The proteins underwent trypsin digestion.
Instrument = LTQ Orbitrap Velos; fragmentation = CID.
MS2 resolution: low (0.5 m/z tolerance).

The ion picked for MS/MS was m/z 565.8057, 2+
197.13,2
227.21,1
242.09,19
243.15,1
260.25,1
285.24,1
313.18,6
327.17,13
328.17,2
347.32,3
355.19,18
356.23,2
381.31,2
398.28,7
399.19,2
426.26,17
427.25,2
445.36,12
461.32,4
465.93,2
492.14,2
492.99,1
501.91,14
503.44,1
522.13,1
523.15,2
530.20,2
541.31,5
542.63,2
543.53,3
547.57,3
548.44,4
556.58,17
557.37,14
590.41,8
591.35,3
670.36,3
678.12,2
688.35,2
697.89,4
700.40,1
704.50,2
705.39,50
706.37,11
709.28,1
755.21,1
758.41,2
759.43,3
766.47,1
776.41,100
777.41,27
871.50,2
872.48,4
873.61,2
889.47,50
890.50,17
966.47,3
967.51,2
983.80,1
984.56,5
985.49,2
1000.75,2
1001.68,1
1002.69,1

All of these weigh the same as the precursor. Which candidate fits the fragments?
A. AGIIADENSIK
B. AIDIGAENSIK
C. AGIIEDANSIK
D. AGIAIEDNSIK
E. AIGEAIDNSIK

Option A.

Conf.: confident, 99%
What each peak is:
260.25  y(2)
347.32  y(3)
461.32  y(4)
590.41  y(5)
705.39  y(6)
776.41  y(7)
889.47  y(8)
445.36  y(8)(2+)
501.91  y(9)(2+)
242.09  b(3)
355.19  b(4)
426.26  b(5)
541.31  b(6)
670.36  b(7)
688.35  y(6)-17
759.43  y(7)-17
872.48  y(8)-17
966.47  b(10)-18
327.17  a(4)
398.28  a(5)
556.58  prec-18(2+)
356.23  b(4)+i
427.25  b(5)+i
591.35  y(5)+i
706.37  y(6)+i
777.41  y(7)+i
873.61  y(8)-17+i
890.50  y(8)+i